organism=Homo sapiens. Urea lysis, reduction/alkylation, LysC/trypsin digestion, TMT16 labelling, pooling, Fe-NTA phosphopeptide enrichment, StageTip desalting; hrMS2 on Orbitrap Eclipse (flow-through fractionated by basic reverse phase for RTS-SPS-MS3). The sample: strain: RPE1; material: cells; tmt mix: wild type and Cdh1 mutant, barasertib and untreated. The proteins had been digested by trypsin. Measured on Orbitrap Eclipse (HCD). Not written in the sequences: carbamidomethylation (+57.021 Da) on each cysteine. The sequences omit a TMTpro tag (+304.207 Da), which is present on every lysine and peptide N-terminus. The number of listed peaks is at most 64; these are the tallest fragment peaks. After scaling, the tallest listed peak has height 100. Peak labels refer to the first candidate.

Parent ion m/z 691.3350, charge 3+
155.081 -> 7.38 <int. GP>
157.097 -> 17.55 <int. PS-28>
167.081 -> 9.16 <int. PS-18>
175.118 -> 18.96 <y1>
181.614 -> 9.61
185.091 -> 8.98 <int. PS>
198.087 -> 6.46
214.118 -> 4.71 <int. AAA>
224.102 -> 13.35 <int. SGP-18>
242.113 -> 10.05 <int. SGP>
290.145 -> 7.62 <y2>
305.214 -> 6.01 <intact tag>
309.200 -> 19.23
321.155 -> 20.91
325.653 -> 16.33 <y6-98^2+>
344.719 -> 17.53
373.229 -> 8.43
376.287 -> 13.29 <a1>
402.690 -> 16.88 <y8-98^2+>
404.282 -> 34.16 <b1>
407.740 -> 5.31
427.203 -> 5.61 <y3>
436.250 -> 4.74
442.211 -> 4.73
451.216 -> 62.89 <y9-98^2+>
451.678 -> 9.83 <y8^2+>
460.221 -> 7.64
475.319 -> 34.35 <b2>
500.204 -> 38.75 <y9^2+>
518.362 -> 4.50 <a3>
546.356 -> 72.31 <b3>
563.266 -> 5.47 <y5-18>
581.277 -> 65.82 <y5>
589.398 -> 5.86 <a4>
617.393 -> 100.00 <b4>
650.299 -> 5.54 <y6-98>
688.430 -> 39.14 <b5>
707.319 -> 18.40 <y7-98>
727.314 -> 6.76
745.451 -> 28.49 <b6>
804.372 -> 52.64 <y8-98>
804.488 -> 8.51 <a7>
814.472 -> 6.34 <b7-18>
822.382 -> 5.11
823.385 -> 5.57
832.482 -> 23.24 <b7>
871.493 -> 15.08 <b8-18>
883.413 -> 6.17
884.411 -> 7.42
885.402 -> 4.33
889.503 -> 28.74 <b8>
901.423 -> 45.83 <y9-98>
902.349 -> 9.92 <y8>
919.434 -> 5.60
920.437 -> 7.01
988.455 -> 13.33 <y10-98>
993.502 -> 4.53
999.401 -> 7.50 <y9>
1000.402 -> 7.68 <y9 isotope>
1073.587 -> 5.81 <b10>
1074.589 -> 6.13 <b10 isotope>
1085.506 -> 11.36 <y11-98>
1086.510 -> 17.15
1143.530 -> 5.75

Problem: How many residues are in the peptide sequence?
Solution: 19 residues in total.

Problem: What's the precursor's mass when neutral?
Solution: Applying (m/z − 1.00728) × 3 yields 2070.983 Da.

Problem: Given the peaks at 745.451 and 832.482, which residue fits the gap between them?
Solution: They sit 87.031 apart, and that matches serine (S) (residue mass 87.032).

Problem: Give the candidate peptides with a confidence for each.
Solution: VAAAAGSGPSPPGS[Phospho]PGHDR (99%)

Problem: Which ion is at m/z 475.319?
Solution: The peak at m/z 475.319 is the ion b2, which here means the first 2 residues (VA), charge 1+.

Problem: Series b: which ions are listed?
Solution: b1, b2, b3, b4, b5, b6, b7, b8 and b10.

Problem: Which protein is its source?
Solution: Phosphatidylinositol 4-kinase type 2-alpha (PI4K2A, Q9BTU6), residues 38 to 56.

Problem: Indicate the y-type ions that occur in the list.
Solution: y1, y2, y3, y5, y8 and y9.